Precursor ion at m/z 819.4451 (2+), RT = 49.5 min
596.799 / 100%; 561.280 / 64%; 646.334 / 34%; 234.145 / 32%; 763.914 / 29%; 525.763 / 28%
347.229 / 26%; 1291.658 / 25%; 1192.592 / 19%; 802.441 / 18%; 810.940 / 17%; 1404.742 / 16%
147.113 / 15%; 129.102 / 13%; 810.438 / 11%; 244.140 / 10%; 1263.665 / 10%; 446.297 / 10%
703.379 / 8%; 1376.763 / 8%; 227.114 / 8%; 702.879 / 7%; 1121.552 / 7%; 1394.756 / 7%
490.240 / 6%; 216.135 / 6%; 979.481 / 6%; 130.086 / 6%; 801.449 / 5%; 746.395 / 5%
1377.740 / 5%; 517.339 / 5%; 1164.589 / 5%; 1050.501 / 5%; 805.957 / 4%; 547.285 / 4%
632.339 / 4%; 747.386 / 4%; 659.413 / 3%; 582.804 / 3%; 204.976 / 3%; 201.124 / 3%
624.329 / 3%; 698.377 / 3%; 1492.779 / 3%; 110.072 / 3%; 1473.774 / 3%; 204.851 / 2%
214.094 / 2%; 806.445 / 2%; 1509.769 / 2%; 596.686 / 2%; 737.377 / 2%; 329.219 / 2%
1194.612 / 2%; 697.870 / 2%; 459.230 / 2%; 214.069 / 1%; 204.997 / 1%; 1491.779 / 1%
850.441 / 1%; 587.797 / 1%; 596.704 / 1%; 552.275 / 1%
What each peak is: 147.113 is y1; 234.145 is y2; 347.229 is y3; 446.297 is y4; 517.339 is y5; 659.413 is y7; 1394.756 is y14; 697.870 is y14++; 244.140 is b2; 850.441 is b8; 979.481 is b9; 490.240 is b9++; 525.763 is b10++; 1121.552 is b11; 561.280 is b11++; 1192.592 is b12; 596.799 is b12++; 1291.658 is b13; 646.334 is b13++; 1404.742 is b14; 702.879 is b14++; 1491.779 is b15; 746.395 is b15++; 129.102 is y1-H2O; 130.086 is y1-NH3; 216.135 is y2-H2O; 329.219 is y3-H2O; 227.114 is b2-NH3; 552.275 is b11-H2O++; 587.797 is b12-H2O++; 1473.774 is b15-H2O; 1164.589 is a12; 1263.665 is a13; 810.438 is p-H2O++; 810.940 is p-NH3++; 201.124 is internal LS; 110.072 is imm. H; 703.379 is b14++ iso1
Candidate sequences:
1) SRPVGHCLEAAAVLSK - 0.99
Formula: C70H120N22O21S | Intensity explained: 82% | Cleavages seen: 9 of 15 | Protein: Pyruvate dehydrogenase E1 component subunit beta, mitochondrial (Pdhb, Q9D051) | Position in protein: 243-258 | Organism: Mus musculus | Measured neutral mass: 1636.876 Da | Stretches of unproven order: S1-R2, P3-L8

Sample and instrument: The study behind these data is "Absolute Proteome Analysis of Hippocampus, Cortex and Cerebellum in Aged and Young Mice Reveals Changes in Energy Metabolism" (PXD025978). The specimen is from Mus musculus. Enzyme: trypsin. Spectra were recorded on Q Exactive HF using HCD fragmentation.